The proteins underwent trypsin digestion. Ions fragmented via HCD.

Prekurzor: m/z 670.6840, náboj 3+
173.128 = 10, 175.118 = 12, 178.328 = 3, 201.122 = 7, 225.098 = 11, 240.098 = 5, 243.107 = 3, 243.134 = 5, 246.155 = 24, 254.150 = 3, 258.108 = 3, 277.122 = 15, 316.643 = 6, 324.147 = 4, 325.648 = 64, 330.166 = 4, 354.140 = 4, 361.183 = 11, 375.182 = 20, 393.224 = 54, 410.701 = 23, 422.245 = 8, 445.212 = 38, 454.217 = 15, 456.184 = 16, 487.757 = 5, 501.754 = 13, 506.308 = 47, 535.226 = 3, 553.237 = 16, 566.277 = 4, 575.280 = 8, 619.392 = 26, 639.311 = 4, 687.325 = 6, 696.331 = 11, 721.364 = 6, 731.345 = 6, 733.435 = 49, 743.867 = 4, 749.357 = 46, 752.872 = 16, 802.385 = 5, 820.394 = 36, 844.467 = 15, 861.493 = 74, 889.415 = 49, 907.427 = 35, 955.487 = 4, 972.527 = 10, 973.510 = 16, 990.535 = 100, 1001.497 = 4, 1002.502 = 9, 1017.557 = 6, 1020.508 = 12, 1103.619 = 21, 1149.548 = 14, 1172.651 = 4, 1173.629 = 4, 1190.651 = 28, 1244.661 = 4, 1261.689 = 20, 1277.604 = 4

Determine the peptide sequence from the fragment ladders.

The precursor is at m/z 670.6840, its charge is 3+, and its neutral mass is 2009.030 Da.

Reading from the C-terminal end, the y series starts at water plus a proton (19.018):
y1 175.118: +156.100 = R
y2 246.155: +71.037 = A
y3 393.224: +147.069 = F
y4 506.308: +113.084 = L/I
y5 619.392: +113.084 = L/I
y6 733.435: +114.043 = N
y7 861.493: +128.058 = Q
y8 990.535: +129.042 = E
y9 1103.619: +113.084 = L/I
y10 1190.651: +87.032 = S
y11 1261.689: +71.038 = A
From: last y ion; to: whole peptide (MH+); difference: 748.35 = an unresolved gap

Starting from a proton (1.007), the b series reads from the N-terminus:
b2 225.098: +224.091 = a gap (could be H + S, in either order)
b? 456.184: +231.086 = an unresolved gap
b? 553.237: +97.053 = P
b? 749.357: +196.120 = a gap (could be P + V, in either order)
b? 820.394: +71.037 = A
b? 907.427: +87.033 = S
b? 1020.508: +113.081 = L/I
b? 1149.548: +129.040 = E
b? 1277.604: +128.056 = Q

Combined: <224.091><231.086>P<196.120>ASLEQNLLFAR. These steps give only the mass of each gap. L is written for L/I.

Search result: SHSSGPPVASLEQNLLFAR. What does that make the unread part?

224.091 = SH (calculated 224.091)
231.086 = SSG (calculated 231.086)
196.120 = PV (calculated 196.121)
Whole peptide: calculated 2009.033 Da, measured 2009.030.

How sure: 95%
Peak identities: y8 = 990.535, y7 = 861.493, b7²⁺ = 325.648, y3 = 393.224, b10-H2O = 889.415, y6 = 733.435, y4 = 506.308, b8 = 749.357, b10-H2O²⁺ = 445.212, b9 = 820.394, b10 = 907.427, y10 = 1190.651, y5 = 619.392, y2 = 246.155, b9²⁺ = 410.701, y9 = 1103.619, b8²⁺ = 375.182, y11 = 1261.689, b5 = 456.184, b15²⁺ = 752.872, b6 = 553.237, y8-NH3 = 973.510, b6²⁺ = 277.122, b10²⁺ = 454.217, y7-NH3 = 844.467, b12 = 1149.548, b11-H2O²⁺ = 501.754, y1 = 175.118, b11 = 1020.508, b2 = 225.098, b14²⁺ = 696.331, y8-H2O = 972.527, SL-CO internal = 173.128, b11-H2O = 1002.502, b12²⁺ = 575.280, SL internal = 201.122, b7-H2O²⁺ = 316.643, b14-H2O²⁺ = 687.325, a8 = 721.364, b8-H2O = 731.345, LE internal = 243.134, b9-H2O = 802.385, EQ-H2O internal = 240.098, y11-NH3 = 1244.661, b13 = 1277.604, y10-NH3 = 1173.629, SLE internal = 330.166, b15-H2O²⁺ = 743.867, y10-H2O = 1172.651, b12-H2O²⁺ = 566.277, b13²⁺ = 639.311, QN internal = 243.107, EQ internal = 258.108, b6-H2O = 535.226